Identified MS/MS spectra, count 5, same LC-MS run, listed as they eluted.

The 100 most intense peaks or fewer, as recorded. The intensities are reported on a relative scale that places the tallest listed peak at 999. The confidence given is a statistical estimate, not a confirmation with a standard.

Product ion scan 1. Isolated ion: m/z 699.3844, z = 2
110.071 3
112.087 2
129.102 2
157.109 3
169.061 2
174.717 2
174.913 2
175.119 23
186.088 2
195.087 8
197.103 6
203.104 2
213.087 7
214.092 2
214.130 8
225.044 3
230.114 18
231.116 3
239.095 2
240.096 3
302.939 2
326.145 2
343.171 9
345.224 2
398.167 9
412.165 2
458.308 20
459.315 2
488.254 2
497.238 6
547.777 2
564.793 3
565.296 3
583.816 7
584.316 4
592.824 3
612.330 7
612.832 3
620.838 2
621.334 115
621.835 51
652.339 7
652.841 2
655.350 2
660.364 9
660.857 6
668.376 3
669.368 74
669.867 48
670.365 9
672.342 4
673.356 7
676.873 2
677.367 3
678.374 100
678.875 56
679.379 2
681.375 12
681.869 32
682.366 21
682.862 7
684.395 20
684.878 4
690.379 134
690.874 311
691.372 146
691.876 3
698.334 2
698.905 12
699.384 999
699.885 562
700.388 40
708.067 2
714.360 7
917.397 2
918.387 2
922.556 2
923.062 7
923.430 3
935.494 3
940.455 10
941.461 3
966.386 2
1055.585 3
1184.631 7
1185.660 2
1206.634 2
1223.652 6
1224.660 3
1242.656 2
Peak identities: 175.119 y1 +R | 345.224 y3 +GI | 458.308 y4 +L | 684.395 y6 +PE | 1055.585 y9 +QSR | 1184.631 y10 +E | 592.824 y10²⁺ | 214.130 b2 +GR | 343.171 b3 +E | 714.360 b6 +QSR | 940.455 b8 +PE | 1223.652 b11 +LGI | 612.330 b11²⁺ | 157.109 y1-H2O | 583.816 y10-H2O²⁺ | 197.103 b2-NH3 | 326.145 b3-NH3 | 923.430 b8-NH3 | 1206.634 b11-NH3 | 690.379 prec-H2O²⁺ | 690.874 prec-NH3²⁺ | 699.384 prec²⁺ | 112.087 immonium R-NH3 | 459.315 y4+i | 584.316 y10-H2O²⁺+i | 612.832 b11²⁺+i | 691.372 prec-NH3²⁺+i | 691.876 prec-NH3²⁺+2i | 699.885 prec²⁺+i | 700.388 prec²⁺+2i | 941.461 b8+i | 1224.660 b11+i
Interpretation: GREQSRPELGIR
Conf.: 90%

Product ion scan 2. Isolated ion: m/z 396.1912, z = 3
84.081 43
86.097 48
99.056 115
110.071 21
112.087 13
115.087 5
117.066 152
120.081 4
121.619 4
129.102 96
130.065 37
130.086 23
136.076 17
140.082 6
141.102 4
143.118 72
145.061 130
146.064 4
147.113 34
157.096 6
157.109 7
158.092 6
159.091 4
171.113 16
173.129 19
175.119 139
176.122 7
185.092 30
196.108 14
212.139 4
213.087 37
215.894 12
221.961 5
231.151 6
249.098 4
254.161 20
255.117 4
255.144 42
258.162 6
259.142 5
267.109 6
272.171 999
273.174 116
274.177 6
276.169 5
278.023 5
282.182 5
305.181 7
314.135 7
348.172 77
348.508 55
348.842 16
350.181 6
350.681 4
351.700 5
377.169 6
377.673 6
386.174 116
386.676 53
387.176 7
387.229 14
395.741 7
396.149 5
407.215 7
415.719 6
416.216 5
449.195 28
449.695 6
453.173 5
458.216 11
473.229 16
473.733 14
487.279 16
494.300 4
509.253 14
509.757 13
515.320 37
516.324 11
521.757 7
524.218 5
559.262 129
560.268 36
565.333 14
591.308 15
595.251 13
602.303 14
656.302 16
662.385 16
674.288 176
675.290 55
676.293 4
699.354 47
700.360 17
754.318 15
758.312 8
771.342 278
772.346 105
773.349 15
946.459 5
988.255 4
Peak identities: 175.119 y1 +R | 272.171 y2 +P | 415.719 y6²⁺ | 473.229 y7²⁺ +D | 521.757 y8²⁺ +P | 348.172 y8³⁺ | 145.061 b2 +GS | 157.109 y1-H2O | 158.092 y1-NH3 | 254.161 y2-H2O | 255.144 y2-NH3 | 449.195 b8-H2O²⁺ | 117.066 a2 | 157.096 int(SP-CO) | 185.092 int(SP) | 213.087 int(PD) | 314.135 int(PDT) | 458.216 int(WRD) | 559.262 int(DTWR) | 771.342 int(PDTWRD) | 112.087 immonium R-NH3 | 159.091 immonium W | 146.064 b2+i | 176.122 y1+i | 273.174 y2+i | 274.177 y2+2i | 348.508 y8³⁺+i | 348.842 y8³⁺+2i | 449.695 b8-H2O²⁺+i | 473.733 y7²⁺+i | 560.268 int(DTWR)+i | 772.346 int(PDTWRD)+i | 773.349 int(PDTWRD)+2i
Interpretation: GSPDTWRDPR
Conf.: 90%

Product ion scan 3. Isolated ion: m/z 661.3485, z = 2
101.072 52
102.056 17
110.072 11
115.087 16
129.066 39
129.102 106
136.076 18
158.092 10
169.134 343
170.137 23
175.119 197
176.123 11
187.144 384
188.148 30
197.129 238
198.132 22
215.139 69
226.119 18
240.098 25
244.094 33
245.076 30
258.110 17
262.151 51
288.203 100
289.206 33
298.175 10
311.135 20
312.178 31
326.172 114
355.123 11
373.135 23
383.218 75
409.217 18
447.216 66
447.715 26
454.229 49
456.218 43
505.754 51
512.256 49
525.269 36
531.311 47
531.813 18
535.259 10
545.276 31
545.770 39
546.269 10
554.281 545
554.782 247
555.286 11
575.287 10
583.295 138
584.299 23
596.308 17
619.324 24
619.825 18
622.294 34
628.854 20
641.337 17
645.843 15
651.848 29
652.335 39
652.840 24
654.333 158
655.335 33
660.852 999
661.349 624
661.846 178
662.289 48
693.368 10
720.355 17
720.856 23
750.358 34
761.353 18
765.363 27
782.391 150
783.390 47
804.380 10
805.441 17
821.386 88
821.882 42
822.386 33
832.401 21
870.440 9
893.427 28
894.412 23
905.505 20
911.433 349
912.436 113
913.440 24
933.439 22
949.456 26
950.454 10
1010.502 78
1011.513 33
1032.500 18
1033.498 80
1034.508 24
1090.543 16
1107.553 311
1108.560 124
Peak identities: 175.119 y1 +R | 312.178 y2 +H | 383.218 y3 +A | 512.256 y4 +E | 583.295 y5 +A | 654.333 y6 +A | 782.391 y7 +Q | 911.433 y8 +E | 456.218 y8²⁺ | 505.754 y9²⁺ +V | 1107.553 y10 +P | 554.281 y10²⁺ | 215.139 b2 +TI | 158.092 y1-NH3 | 765.363 y7-NH3 | 893.427 y8-H2O | 894.412 y8-NH3 | 447.216 y8-H2O²⁺ | 545.276 y10-H2O²⁺ | 545.770 y10-NH3²⁺ | 197.129 b2-H2O | 187.144 a2 | 652.335 prec-H2O²⁺ | 661.349 prec²⁺ | 240.098 int(EQ-H2O) | 258.110 int(EQ) | 326.172 int(PVE) | 454.229 int(PVEQ) | 525.269 int(PVEQA) | 596.308 int(PVEQAA) | 101.072 immonium Q | 102.056 immonium E | 110.072 immonium H | 176.123 y1+i | 188.148 a2+i | 198.132 b2-H2O+i | 447.715 y8-H2O²⁺+i | 546.269 y10-NH3²⁺+i | 554.782 y10²⁺+i | 555.286 y10²⁺+2i | 584.299 y5+i | 652.840 prec-H2O²⁺+i | 655.335 y6+i | 661.846 prec²⁺+i | 783.390 y7+i | 912.436 y8+i | 913.440 y8+2i | 1108.560 y10+i
Interpretation: TIPVEQAAEAHR
Conf.: 99%

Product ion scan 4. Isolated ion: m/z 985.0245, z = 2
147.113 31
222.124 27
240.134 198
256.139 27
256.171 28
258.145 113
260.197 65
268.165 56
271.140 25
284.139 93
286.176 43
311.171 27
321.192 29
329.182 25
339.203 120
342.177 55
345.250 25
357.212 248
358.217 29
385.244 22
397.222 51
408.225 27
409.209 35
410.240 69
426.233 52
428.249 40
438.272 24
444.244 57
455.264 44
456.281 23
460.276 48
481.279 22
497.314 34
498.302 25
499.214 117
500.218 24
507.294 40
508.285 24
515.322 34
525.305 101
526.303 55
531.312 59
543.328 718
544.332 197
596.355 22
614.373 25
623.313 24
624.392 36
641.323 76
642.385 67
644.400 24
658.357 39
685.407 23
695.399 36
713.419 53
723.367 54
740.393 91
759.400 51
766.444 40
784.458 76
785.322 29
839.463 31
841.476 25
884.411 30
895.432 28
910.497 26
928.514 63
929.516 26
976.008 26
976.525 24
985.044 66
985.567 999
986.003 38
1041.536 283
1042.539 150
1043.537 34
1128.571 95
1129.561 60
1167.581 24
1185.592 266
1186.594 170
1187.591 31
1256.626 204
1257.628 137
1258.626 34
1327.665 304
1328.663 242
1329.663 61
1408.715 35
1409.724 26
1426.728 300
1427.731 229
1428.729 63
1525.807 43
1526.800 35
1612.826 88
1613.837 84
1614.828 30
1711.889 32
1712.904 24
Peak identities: 147.113 y1 +K | 260.197 y2 +L | 543.328 y4 +PW | 658.357 y5 +D | 759.400 y6 +T | 1041.536 y9 +PGQ | 1128.571 y10 +S | 1185.592 y11 +G | 1256.626 y12 +A | 1327.665 y13 +A | 1525.807 y15 +VV | 1612.826 y16 +S | 1711.889 y17 +V | 258.145 b2 +EK | 357.212 b3 +V | 444.244 b4 +S | 642.385 b6 +VV | 713.419 b7 +A | 784.458 b8 +A | 841.476 b9 +G | 928.514 b10 +S | 1426.728 b15 | 641.323 y5-NH3 | 1167.581 y11-H2O | 240.134 b2-H2O | 339.203 b3-H2O | 426.233 b4-H2O | 525.305 b5-H2O | 695.399 b7-H2O | 766.444 b8-H2O | 910.497 b10-H2O | 1408.715 b15-H2O | 976.008 prec-H2O²⁺ | 976.525 prec-NH3²⁺ | 268.165 int(VSV-H2O) | 284.139 int(PW) | 286.176 int(VSV) | 385.244 int(VSVV) | 397.222 int(PWL) | 499.214 int(PGQTD) | 358.217 b3+i | 500.218 int(PGQTD)+i | 544.332 y4+i | 929.516 b10+i | 1042.539 y9+i | 1043.537 y9+2i | 1186.594 y11+i | 1187.591 y11+2i | 1257.628 y12+i | 1258.626 y12+2i | 1328.663 y13+i | 1329.663 y13+2i | 1409.724 b15-H2O+i | 1427.731 b15+i | 1428.729 b15+2i | 1526.800 y15+i | 1613.837 y16+i | 1614.828 y16+2i | 1712.904 y17+i
Interpretation: EKVSVVAAGSPGQTDPWLK
Conf.: 99%

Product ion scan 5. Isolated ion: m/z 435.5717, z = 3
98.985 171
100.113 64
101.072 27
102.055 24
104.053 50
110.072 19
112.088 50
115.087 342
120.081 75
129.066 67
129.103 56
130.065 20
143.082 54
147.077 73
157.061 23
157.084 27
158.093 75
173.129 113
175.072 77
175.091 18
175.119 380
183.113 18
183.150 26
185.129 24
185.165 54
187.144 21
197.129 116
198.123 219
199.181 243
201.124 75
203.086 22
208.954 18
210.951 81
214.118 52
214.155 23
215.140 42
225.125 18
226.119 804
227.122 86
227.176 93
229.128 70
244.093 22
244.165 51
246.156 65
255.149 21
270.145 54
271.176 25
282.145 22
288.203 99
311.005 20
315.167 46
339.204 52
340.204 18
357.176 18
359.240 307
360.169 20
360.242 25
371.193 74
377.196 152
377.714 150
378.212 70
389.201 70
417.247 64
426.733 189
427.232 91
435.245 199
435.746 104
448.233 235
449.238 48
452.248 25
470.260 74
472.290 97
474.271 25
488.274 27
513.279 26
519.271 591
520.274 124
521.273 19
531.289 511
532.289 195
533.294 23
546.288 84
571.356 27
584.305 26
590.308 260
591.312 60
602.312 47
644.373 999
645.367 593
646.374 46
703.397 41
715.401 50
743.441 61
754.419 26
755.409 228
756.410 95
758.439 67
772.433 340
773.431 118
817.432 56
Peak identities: 175.119 y1 +R | 246.156 y2 +A | 377.196 y3 +M | 448.233 y4 +A | 519.271 y5 +A | 590.308 y6 +A | 703.397 y7 +L | 817.432 y8 +N | 175.072 b2 +SS | 389.201 b4 +IT | 488.274 b5 +V | 602.312 b6 +N | 715.401 b7 +L | 158.093 y1-NH3 | 229.128 y2-NH3 | 360.169 y3-NH3 | 157.061 b2-H2O | 270.145 b3-H2O | 371.193 b4-H2O | 470.260 b5-H2O | 584.305 b6-H2O | 147.077 a2 | 214.118 int(AAA) | 315.167 int(TVN) | 104.053 immonium M | 112.088 immonium R-NH3 | 449.238 y4+i | 520.274 y5+i | 521.273 y5+2i | 591.312 y6+i
Interpretation: SSITVNLAAAMAR
Conf.: 99%

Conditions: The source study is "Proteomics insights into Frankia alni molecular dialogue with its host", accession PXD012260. Sampled organism(s): Frankia alni ACN14a. Proteomic profiling of the nitrogen-fixing actinobacterium Frankia alni ACN14a to define proteins involved in its molecular dialogue with its actinorhizal plant host. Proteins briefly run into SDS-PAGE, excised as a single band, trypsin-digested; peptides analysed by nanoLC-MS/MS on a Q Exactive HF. Conditions of this sample: strain: ACN14a. Protein digestion was performed with trypsin.